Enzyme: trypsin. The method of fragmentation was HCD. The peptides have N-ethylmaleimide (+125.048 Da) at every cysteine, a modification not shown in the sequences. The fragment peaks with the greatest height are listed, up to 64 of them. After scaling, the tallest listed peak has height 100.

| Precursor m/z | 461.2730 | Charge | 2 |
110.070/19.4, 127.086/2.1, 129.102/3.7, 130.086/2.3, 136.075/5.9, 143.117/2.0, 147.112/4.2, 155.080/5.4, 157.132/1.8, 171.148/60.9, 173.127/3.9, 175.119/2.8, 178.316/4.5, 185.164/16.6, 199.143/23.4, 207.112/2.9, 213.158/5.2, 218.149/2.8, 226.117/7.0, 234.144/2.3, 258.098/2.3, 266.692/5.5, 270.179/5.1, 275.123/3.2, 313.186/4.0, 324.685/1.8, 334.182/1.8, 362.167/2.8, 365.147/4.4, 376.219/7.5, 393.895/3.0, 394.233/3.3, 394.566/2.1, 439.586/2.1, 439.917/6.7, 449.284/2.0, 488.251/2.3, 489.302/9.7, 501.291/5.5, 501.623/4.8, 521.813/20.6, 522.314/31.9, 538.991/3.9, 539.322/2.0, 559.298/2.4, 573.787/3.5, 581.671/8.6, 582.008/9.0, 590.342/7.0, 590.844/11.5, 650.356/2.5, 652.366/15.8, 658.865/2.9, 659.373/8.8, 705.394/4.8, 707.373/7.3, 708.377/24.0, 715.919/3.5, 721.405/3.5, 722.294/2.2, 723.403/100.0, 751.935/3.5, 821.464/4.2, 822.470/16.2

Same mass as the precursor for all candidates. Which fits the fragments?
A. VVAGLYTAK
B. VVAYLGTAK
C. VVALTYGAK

B
Matched fragment ions of the b and y series: 7 for A, 9 for B and 7 for C.

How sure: 0.99
Fragment annotation:
723.403: y7
171.148: a2
199.143: b2
822.470: y8
652.366: y6
489.302: y5
376.219: y4
136.075: imm(Y)
270.179: b3
705.394: y7-H2O
147.112: y1
129.102: y1-H2O
218.149: y2
130.086: y1-NH3